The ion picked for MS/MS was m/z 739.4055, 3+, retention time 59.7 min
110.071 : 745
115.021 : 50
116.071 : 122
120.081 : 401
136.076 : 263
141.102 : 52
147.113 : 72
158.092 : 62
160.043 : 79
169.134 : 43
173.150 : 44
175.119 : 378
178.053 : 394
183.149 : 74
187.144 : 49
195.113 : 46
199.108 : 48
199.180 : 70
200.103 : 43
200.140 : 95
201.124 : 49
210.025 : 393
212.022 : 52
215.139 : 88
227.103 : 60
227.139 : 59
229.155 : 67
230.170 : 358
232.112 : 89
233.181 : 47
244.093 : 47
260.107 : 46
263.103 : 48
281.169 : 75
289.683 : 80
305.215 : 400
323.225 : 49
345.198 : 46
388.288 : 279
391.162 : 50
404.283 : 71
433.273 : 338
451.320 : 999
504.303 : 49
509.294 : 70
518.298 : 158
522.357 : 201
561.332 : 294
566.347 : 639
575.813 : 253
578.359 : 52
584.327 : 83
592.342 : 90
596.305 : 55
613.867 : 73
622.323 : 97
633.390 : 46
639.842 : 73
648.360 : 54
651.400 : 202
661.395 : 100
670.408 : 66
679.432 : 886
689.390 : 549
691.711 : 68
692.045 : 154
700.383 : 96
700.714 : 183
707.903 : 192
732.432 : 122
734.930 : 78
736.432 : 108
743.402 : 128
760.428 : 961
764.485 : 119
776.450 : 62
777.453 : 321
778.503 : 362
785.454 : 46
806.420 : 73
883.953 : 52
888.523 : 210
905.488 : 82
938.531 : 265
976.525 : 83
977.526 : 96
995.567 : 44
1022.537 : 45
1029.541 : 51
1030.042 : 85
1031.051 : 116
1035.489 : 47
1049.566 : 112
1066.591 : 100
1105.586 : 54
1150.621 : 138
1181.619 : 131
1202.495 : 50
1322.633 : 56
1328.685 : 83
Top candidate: QQQAK[TMTpro]FDQC[Carbamidomethyl]VLDK[TMTpro]
Reliability: very strong, 99%
Monoisotopic mass: 2215.1916 Da
Precursor mass error: +1.4 ppm
Intensity explained: 33%
Protein match: NADH dehydrogenase [ubiquinone] 1 alpha subcomplex subunit 8 (Ndufa8, Q9DCJ5)
Measured neutral mass: 2215.195 Da
Order not fixed by the main ion series: Q1-K5
Interpreted peaks:
  120.08 immonium F
  305.22 tag ion
  391.16 FDQ internal
  451.32 y1+
  509.29 b6-H2O++
  518.30 b6++
  566.35 y2+
  575.81 b7++
  639.84 b8++
  679.43 y3+
  778.50 y4+
  888.52 b5+
  938.53 y5+
  1049.57 y6-NH3+
  1066.59 y6+
  1150.62 b7+
  1181.62 y7+
  1328.69 y8+

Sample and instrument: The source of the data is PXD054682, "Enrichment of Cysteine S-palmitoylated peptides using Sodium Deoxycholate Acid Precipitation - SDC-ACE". Species listed for the study: Acyrthosiphon pisum and Mus musculus. The digesting enzyme was trypsin. For these spectra the fragmentation method was HCD.